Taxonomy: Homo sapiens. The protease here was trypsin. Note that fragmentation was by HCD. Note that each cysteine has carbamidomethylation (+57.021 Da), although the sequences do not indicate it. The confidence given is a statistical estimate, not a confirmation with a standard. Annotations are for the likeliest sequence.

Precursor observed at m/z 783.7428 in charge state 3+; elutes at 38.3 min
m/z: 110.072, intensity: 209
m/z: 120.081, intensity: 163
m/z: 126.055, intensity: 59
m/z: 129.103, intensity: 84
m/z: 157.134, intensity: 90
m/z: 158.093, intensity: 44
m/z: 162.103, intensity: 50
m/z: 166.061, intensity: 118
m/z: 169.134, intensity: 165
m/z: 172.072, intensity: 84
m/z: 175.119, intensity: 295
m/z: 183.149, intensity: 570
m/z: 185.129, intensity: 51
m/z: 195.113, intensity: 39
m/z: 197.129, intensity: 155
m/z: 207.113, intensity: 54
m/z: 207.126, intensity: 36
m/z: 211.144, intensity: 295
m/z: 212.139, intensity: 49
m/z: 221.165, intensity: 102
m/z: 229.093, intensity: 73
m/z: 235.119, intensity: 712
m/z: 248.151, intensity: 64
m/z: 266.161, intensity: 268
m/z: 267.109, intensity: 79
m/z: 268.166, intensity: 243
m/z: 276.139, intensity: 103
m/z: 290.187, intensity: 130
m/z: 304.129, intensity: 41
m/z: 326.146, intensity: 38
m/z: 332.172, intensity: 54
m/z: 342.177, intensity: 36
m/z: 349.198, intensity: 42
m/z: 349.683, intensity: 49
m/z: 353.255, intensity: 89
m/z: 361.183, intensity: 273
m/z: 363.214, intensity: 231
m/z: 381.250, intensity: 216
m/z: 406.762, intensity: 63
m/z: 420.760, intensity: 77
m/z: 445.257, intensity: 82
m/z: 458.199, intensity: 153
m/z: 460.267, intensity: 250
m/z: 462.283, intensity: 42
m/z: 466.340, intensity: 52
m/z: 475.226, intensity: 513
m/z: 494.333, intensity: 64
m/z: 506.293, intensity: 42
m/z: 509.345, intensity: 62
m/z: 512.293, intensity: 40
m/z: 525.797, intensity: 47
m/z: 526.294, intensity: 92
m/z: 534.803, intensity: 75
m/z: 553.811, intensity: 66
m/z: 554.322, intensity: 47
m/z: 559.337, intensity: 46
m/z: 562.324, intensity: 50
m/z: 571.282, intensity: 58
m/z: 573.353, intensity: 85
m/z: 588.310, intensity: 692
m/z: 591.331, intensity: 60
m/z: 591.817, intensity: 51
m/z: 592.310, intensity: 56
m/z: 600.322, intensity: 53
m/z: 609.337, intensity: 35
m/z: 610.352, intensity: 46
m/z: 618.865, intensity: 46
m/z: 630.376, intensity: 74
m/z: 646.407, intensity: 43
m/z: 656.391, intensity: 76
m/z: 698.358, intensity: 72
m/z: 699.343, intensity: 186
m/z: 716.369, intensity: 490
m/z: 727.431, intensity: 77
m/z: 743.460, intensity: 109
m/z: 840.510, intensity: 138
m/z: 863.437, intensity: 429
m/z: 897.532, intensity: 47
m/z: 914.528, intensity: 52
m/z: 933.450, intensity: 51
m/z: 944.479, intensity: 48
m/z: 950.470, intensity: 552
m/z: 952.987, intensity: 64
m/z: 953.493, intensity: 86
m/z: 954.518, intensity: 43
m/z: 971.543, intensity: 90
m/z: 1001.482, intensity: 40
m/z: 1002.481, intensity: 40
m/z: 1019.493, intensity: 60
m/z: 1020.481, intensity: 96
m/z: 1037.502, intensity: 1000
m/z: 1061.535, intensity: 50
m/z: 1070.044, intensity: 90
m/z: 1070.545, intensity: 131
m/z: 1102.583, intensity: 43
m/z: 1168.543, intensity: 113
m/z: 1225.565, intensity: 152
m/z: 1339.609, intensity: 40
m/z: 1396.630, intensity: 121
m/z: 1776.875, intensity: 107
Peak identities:
175.119: y1
361.183: y3
475.226: y4
588.310: y5
716.369: y6
863.437: y7
950.470: y8
1037.502: y9
1168.543: y10
1225.565: y11
1339.609: y12
1396.630: y13
1776.875: y17
952.987: y18²⁺
1070.044: y20²⁺
211.144: b2
445.257: b4
573.353: b5
840.510: b8
420.760: b8²⁺
158.093: y1-NH3
458.199: y4-NH3
571.282: y5-NH3
698.358: y6-H2O
699.343: y6-NH3
349.683: y6-H2O²⁺
933.450: y8-NH3
1019.493: y9-H2O
1020.481: y9-NH3
944.479: y18-NH3²⁺
1061.535: y20-NH3²⁺
290.187: b3-H2O
554.322: b11-NH3²⁺
183.149: a2
157.134: internal AL-CO
169.134: internal PV-CO
172.072: internal GN
185.129: internal AL
195.113: internal PP
197.129: internal PV
207.126: internal PH-CO
229.093: internal GNG
235.119: internal PH
266.161: internal HK
268.166: internal PVA
332.172: internal PPH
342.177: internal LGNG
363.214: internal PHK
381.250: internal PVAL
460.267: internal PPHK
462.283: internal HKPV
559.337: internal PHKPV
630.376: internal PHKPVA
656.391: internal PPHKPV
110.072: immonium H
120.081: immonium F
953.493: y18²⁺+i
1070.545: y20²⁺+i
Peptide: LPPHKPVALGNGMSSFQLNGER [confident]
PTMs: none
Chemical formula: C103H165N31O30S
Calculated monoisotopic mass: 2348.2059 Da
Explained intensity: 81%
Bond coverage: 16 of 21
Protein: Mitogen-activated protein kinase kinase kinase kinase 3 (MAP4K3, Q8IVH8)
Taxon: Homo sapiens
Observed mass: 2348.207 Da
Residues whose order the peaks leave open: L1-P2, P3-H4, P6-A8, G20-E21